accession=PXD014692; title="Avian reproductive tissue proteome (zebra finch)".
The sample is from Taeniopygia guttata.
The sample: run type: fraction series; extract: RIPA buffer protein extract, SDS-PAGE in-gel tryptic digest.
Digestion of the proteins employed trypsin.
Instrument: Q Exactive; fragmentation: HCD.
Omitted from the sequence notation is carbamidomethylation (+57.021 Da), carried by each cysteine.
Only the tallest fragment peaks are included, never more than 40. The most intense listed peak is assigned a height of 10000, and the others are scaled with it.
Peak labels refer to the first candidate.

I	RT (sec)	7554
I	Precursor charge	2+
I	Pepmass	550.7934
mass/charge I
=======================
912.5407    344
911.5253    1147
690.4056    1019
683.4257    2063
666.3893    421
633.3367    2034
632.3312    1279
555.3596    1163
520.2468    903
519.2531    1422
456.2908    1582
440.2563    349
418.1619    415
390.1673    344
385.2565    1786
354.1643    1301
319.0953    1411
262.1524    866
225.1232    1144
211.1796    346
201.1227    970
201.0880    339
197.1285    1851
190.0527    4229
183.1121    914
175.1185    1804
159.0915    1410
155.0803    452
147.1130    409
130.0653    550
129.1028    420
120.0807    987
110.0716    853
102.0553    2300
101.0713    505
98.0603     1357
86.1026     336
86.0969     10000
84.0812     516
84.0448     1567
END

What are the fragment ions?
175.1185 is y1 +R, 385.2565 is y3 +PL, 456.2908 is y4 +A, 555.3596 is y5 +V, 683.4257 is y6 +Q, 911.5253 is y8 +EV, 190.0527 is b1 +[Acetyl]-M[Oxidation], 319.0953 is b2 +E, 418.1619 is b3 +V, 666.3893 is y6-17, 354.1643 is b3-64, 390.1673 is a3, 84.0448 is imm E-18, 86.0969 is imm L/I, 101.0713 is imm Q, 102.0553 is imm E

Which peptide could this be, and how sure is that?
[Acetyl]-M[Oxidation]EVQVAPLR, confident